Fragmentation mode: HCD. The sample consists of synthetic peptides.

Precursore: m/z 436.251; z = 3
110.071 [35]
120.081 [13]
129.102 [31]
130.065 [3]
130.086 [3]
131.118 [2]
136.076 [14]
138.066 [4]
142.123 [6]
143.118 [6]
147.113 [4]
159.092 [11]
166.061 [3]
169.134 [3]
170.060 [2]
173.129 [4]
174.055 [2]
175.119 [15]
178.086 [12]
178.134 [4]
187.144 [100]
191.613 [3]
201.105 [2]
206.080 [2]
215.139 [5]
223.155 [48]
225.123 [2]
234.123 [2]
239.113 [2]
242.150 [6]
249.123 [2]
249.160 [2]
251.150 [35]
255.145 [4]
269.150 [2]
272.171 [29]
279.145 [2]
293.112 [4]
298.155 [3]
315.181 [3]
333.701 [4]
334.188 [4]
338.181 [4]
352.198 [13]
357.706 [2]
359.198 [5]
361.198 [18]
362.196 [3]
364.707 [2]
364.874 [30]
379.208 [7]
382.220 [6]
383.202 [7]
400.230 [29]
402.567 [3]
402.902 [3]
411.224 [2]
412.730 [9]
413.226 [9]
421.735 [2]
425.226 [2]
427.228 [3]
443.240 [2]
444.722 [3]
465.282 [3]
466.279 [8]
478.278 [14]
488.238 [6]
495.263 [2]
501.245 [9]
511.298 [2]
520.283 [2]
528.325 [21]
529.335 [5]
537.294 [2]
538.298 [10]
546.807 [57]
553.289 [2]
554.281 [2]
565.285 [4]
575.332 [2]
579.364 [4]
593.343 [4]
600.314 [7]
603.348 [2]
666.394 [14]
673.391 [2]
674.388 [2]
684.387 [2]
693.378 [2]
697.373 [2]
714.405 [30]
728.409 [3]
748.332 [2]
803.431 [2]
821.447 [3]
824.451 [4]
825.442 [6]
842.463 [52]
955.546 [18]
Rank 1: TIHIQWKQPR
Confidence in the match: 0.99
Matched intensity: 69%; Bond coverage: 9 of 9; Measured neutral mass: 1305.731 Da; Residues the ladder does not order: none
Identified fragments: immonium H = 110.071 | immonium W = 159.092 | y1 = 175.119 | a2 = 187.144 | b2 = 215.139 | int. IH-CO = 223.155 | int. IQ = 242.150 | int. IH = 251.150 | y2-NH3 = 255.145 | y2 = 272.171 | int. WK = 315.181 | b3-H2O = 334.188 | b3 = 352.198 | y5 2+ = 357.706 | y8 3+ = 364.874 | int. HIQ = 379.208 | y3-H2O = 382.220 | y3-NH3 = 383.202 | y3 = 400.230 | y9 3+ = 402.567 | y9 3+ iso1 = 402.902 | y6-NH3 2+ = 413.226 | y6 2+ = 421.735 | int. QWK = 443.240 | b4 = 465.282 | y7 2+ = 478.278 | y4-NH3 = 511.298 | y4 = 528.325 | y8-NH3 2+ = 538.298 | y8 2+ = 546.807 | int. HIQW = 565.285 | b5-H2O = 575.332 | b5 = 593.343 | y9 2+ = 603.348 | y5-NH3 = 697.373 | y5 = 714.405 | y6-NH3 = 825.442 | y6 = 842.463 | y7 = 955.546